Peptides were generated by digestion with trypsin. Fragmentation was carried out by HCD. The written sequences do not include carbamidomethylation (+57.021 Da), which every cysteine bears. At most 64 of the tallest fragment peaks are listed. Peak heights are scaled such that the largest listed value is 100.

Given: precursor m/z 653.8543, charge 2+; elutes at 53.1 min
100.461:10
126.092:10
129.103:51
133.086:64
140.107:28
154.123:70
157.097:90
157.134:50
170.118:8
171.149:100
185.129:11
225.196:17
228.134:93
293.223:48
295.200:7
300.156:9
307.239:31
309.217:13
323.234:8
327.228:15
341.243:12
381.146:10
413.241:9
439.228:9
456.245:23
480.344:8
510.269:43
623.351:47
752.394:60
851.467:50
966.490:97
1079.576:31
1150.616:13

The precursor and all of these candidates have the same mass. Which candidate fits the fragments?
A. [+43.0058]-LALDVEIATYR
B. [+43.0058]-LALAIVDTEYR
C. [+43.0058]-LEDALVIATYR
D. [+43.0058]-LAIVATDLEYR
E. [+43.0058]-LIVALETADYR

The answer is [+43.0058]-LALDVEIATYR, option A. The number of matched b and y ions is 11 for A, 5 for B, 5 for C, 5 for D and 2 for E.

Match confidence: very likely, 90%
Peak annotations:
- y8, 966.490
- b2, 228.134
- b1, 157.097
- y6, 752.394
- a1, 129.103
- internal-AL-CO, 157.134
- y7, 851.467
- y5, 623.351
- y4, 510.269
- y9, 1079.576
- b4, 456.245
- y10, 1150.616
- internal-AL, 185.129
- internal-ALD, 300.156
- internal-VEIA, 413.241
- y3, 439.228